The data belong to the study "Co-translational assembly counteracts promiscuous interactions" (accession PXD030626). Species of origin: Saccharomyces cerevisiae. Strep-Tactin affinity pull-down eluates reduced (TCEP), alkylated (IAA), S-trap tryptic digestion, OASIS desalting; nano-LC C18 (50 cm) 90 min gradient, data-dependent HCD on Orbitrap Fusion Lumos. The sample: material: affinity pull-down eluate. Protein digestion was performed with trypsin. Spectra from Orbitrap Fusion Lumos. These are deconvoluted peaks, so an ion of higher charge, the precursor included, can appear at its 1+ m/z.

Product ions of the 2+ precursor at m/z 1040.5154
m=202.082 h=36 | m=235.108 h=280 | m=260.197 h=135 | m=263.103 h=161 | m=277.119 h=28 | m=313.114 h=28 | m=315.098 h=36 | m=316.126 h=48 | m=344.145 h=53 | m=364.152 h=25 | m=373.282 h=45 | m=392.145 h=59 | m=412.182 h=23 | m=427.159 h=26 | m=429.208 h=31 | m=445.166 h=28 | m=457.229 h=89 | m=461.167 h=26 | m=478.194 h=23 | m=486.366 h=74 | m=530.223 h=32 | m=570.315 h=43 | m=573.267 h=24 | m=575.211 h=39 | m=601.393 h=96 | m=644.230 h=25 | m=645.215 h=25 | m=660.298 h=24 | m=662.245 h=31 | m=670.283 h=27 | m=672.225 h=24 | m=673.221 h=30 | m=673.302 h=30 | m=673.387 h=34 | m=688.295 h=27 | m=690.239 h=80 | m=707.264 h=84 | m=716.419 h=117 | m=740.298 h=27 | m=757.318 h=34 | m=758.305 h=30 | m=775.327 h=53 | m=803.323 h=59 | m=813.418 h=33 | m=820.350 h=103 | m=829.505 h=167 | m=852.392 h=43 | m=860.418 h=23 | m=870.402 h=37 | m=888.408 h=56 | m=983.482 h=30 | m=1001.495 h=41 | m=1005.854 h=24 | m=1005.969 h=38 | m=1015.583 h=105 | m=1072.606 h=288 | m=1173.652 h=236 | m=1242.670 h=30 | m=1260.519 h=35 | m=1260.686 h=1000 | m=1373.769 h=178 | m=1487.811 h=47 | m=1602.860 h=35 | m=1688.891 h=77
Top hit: DFESNNISTGWLDDLILK
Estimated probability: 99%
PTMs: none; Elemental formula: C93H142N22O32; Theoretical neutral mass: 2079.0161 Da; Intensity explained: 80%; Cleavages seen: 14 of 17; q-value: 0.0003; Protein match: Acetyl-CoA carboxylase, mitochondrial (HFA1, P32874); Position in protein: 619-636; Measured neutral mass: 2079.016 Da; Residues the ladder does not order: D1-F2, S4-N5, L17-K18
Identified fragments:
| m/z | ion |
|---|---|
| 260.20 | y2 |
| 373.28 | y3 |
| 486.37 | y4 |
| 601.39 | y5 |
| 716.42 | y6 |
| 829.51 | y7 |
| 1015.58 | y8 |
| 1072.61 | y9 |
| 1173.65 | y10 |
| 1260.69 | y11 |
| 1373.77 | y12 |
| 1487.81 | y13 |
| 1688.89 | y15 |
| 263.10 | b2 |
| 392.15 | b3 |
| 707.26 | b6 |
| 820.35 | b7 |
| 1242.67 | y11-H2O |
| 461.17 | b4-H2O |
| 575.21 | b5-H2O |
| 690.24 | b6-NH3 |
| 803.32 | b7-NH3 |
| 235.11 | a2 |
| 364.15 | a3 |
| 202.08 | int(SN) |
| 277.12 | int(FE) |
| 316.13 | int(SNN) |
| 344.15 | int(LDD) |
| 429.21 | int(SNNI) |
| 445.17 | int(ESNN) |
| 457.23 | int(LDDL) |
| 478.19 | int(FESN) |
| 530.22 | int(WLDD) |